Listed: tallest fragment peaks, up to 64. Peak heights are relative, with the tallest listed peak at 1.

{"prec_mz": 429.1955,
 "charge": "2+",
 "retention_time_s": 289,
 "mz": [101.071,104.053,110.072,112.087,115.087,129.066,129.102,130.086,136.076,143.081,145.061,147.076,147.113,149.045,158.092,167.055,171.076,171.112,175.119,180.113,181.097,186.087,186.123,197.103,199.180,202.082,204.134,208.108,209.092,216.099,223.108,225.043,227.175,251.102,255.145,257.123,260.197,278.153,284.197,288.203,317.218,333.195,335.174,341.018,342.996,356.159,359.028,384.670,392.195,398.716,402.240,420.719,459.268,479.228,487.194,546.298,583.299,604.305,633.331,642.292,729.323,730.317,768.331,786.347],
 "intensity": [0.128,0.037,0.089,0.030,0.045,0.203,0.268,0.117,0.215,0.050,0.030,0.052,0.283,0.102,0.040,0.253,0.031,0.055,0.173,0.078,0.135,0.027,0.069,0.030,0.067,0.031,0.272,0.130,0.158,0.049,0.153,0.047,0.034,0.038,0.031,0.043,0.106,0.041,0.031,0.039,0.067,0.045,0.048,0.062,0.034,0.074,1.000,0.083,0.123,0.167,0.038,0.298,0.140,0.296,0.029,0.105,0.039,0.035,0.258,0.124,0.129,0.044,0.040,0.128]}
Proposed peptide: AGSYSGGMK
Chance of being right: 0.99
Competing matches: nothing close
Modified residues: none; Theoretical neutral mass: 856.3749 Da; Error: +1.8 ppm; Share of listed intensity explained: 33%; Cleavages seen: 8 of 8; Protein match: ABC transporter domain-containing protein (CHLRE_14g613950v5, A0A2K3CXF3); Protein positions: 648-656
Peak annotations: 147.11: y1 | 278.15: y2 | 335.17: y3 | 392.20: y4 | 479.23: y5 | 642.29: y6 | 729.32: y7 | 786.35: y8 | 129.07: b2 | 216.10: b3 | 129.10: y1-H2O | 130.09: y1-NH3 | 356.16: y7-H2O^2+ | 768.33: y8-H2O | 384.67: y8-H2O^2+ | 101.07: a2 | 202.08: internal SGG | 104.05: immonium M | 136.08: immonium Y

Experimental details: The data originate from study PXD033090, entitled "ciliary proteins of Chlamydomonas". The sample originates from Chlamydomonas reinhardtii. Experimental condition: strain: 21gr (CC-1690, mt+); genotype: wild type; material: cilia. The protease here was trypsin. Tandem mass spectra were obtained on Q Exactive HF by means of HCD fragmentation.